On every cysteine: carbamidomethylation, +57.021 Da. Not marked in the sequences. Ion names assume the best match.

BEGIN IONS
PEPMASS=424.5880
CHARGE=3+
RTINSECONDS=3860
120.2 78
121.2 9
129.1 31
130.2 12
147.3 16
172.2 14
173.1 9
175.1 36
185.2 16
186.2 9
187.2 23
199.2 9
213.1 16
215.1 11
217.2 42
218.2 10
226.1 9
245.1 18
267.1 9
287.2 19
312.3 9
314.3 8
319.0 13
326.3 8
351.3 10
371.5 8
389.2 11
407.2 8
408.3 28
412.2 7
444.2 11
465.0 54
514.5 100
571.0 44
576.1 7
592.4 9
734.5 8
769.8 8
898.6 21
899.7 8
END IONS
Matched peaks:
175.1,y1 +R
444.2,y3 +IR
287.2,y4^2 +E
408.3,y6^2 +LE
465.0,y7^2 +L
514.5,y8^2 +V
571.0,y9^2 +L
245.1,b2 +ML
314.3,y2-NH3
326.3,b3-H2O
217.2,a2
Suggested sequence: MLVLLEEIRR
Conf.: firm
PTMs: none
Precursor mass error: -0.8 ppm
Share of listed intensity explained: 47%
Observed mass: 1270.742 Da

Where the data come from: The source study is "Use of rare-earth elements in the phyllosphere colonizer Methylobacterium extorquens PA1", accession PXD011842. Source organism: Methylorubrum extorquens PA1. Sample conditions: strain: PA1; material: bacterial cells. Enzymatic digestion was performed using trypsin. The mass spectrometer used was Orbitrap Fusion, with HCD as the fragmentation method. MS2 resolution: low (0.5 m/z tolerance).